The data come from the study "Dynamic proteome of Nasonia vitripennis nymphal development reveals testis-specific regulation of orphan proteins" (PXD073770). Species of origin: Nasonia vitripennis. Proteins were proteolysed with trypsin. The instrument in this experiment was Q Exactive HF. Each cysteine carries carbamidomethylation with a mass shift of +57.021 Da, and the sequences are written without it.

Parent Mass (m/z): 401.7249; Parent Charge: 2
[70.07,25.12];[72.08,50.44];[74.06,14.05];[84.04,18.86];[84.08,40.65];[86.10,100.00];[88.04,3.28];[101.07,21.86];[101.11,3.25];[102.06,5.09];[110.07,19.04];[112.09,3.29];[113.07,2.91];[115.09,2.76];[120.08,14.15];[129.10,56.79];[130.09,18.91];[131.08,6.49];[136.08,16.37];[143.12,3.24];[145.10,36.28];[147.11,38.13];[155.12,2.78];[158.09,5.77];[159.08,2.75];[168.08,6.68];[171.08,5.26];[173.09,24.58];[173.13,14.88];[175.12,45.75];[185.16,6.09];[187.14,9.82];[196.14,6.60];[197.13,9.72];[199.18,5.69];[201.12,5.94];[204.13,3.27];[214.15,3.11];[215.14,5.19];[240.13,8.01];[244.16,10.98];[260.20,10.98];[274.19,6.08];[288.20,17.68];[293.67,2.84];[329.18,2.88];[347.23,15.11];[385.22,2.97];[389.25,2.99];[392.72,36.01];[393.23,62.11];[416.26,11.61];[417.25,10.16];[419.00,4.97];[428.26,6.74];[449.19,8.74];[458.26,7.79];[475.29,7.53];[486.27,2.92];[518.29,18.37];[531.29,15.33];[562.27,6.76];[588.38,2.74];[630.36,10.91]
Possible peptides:
- TAVDLQR (70%)
- TGINELR (25%)
The evidence is split between these peptides.
Matched peaks for the first candidate:
86.10: immonium L/I
72.08: immonium V
175.12: y1+
145.10: a2+
392.72: parent-H2O++
173.09: b2+
101.07: immonium Q
84.04: immonium Q-NH3
531.29: y4+
74.06: a1+
416.26: y3+
244.16: a3+
630.36: y5+
158.09: y1-NH3+
112.09: immonium R-NH3
88.04: immonium D